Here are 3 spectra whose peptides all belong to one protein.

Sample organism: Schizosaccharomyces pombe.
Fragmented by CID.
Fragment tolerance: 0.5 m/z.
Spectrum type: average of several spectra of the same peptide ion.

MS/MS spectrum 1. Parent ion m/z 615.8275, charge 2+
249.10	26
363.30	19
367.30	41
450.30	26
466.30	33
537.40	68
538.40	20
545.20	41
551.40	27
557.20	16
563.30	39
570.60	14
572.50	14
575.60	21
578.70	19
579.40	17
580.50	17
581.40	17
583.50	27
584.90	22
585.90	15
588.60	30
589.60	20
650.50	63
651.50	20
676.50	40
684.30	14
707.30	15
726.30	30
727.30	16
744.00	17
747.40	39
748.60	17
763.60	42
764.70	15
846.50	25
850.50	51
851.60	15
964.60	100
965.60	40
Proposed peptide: EHNSLLAVGYK
Match confidence: almost certain
Matched peaks:
y9	964.60
y5	537.40
y6	650.50
y8	850.50
y7	763.60
y3	367.30
y9 13C	965.60
b6-H2O	676.50
b5-H2O	563.30
y4	466.30
y10²⁺	551.40
b2-H2O	249.10
b4-H2O	450.30
b8-H2O	846.50
y5 13C	538.40
y6 13C	651.50
b3-H2O	363.30
b5	581.40
y8 13C	851.60
y7 13C	764.70

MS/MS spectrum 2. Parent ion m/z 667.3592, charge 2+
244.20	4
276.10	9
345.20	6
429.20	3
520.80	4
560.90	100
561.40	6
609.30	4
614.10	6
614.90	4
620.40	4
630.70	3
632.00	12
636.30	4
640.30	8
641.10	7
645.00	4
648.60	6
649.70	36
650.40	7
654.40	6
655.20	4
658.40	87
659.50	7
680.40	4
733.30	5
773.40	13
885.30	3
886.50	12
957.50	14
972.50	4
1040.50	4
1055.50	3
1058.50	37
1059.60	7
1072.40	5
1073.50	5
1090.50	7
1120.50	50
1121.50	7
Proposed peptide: FQTALNNLSTPK
Match confidence: almost certain
Matched peaks:
parent-H2O²⁺	658.40
y10	1058.50
y9	957.50
y7	773.40
y8	886.50
b2	276.10
y10 13C	1059.60
b10	1090.50
b5	561.40
y3	345.20
b10-NH3	1073.50
y2	244.20
y10-H2O	1040.50
b9-NH3	972.50
y10-H2O²⁺	520.80

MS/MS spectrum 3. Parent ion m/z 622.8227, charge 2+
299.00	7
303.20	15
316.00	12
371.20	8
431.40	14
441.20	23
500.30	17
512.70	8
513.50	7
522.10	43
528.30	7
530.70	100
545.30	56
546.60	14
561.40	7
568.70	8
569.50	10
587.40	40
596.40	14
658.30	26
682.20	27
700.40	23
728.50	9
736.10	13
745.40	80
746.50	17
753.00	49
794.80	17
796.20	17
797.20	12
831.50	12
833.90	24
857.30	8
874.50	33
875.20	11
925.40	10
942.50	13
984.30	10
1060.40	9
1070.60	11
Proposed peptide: ALWESLNQQR
Match confidence: almost certain
Matched peaks:
y8²⁺	530.70
y6	745.40
y4	545.30
b5 or y9²⁺	587.40
y7	874.50
y5	658.30
b6	700.40
b4	500.30
y6 13C	746.50
y2	303.20
y3	431.40
b8	942.50
b9	1070.60
b8-NH3	925.40
y8	1060.40
b3	371.20
y4-NH3	528.30

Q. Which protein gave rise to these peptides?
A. Vacuolar import and degradation protein 27 (vid27, Q1MTR3).

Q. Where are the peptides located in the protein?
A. ALWESLNQQR (346-355), EHNSLLAVGYK (434-444), FQTALNNLSTPK (469-480).

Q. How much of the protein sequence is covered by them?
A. That is 33 of 801 residues, so 4%.